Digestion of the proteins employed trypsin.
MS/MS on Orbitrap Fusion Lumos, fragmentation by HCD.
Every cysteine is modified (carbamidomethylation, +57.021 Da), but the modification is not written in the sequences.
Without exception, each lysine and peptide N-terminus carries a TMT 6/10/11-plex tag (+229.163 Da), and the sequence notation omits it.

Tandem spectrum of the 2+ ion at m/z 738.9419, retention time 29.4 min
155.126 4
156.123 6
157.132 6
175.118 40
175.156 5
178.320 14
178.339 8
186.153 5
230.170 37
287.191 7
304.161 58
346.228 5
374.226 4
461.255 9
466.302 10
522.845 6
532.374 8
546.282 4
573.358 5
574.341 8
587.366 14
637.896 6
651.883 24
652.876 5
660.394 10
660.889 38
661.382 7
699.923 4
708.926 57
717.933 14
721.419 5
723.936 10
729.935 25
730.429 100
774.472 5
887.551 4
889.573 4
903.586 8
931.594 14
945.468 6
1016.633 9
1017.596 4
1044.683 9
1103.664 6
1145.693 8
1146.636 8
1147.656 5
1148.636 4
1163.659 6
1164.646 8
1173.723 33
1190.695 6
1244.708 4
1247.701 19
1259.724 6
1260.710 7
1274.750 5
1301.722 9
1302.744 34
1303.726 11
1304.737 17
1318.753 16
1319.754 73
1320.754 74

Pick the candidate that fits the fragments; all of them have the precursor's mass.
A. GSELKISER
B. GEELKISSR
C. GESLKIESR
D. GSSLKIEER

Pick D, GSSLKIEER.

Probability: 99%
Peaks accounted for: 175.118 y1 +R; 304.161 y2 +E; 546.282 y4 +IE; 1016.633 y6 +LK; 1103.664 y7 +S; 1190.695 y8 +S; 287.191 b1 +G; 374.226 b2 +S; 461.255 b3 +S; 574.341 b4 +L; 931.594 b5 +K; 466.302 b5^2+; 1044.683 b6 +I; 522.845 b6^2+; 1173.723 b7 +E; 587.366 b7^2+; 651.883 b8^2+ +E; 346.228 a2; 729.935 p-H2O^2+; 730.429 p-NH3^2+; 230.170 intact tag